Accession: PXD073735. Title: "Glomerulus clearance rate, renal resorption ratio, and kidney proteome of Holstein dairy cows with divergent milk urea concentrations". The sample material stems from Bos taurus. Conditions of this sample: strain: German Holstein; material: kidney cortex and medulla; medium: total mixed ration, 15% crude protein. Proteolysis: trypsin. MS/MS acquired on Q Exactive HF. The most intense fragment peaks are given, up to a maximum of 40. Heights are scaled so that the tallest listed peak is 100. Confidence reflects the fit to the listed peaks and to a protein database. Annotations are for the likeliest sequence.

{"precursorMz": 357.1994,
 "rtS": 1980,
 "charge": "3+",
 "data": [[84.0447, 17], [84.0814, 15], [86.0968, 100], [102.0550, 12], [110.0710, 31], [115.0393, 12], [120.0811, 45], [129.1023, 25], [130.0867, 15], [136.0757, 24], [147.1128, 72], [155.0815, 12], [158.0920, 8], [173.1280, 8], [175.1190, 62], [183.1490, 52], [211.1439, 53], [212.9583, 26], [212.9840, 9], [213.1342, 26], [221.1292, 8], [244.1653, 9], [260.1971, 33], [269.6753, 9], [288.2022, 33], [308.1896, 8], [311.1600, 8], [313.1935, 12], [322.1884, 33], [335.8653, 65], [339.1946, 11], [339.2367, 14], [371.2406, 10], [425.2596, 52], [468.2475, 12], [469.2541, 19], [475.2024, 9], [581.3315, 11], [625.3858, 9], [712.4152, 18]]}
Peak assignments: [(175.1190, "y1"), (288.2022, "y2"), (425.2596, "y3"), (213.1342, "y3(2+)"), (269.6753, "y4(2+)"), (625.3858, "y5"), (313.1935, "y5(2+)"), (712.4152, "y6"), (308.1896, "y8(3+)"), (158.0920, "y1-17"), (468.2475, "b5-64"), (581.3315, "b6-64"), (335.8653, "precursor-64(3+)"), (86.0968, "imm L/I"), (110.0710, "imm H")]
Match: M[+15.9949]PLSSIHLR (prob. 99%)
Elemental formula: C46H80N14O13S; Monoisotopic mass: 1068.5750 Da; Precursor error: +1.3 ppm; Share of listed intensity explained: 45%; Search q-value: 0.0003; Measured neutral mass: 1068.576 Da; Order taken from the database: P2-L3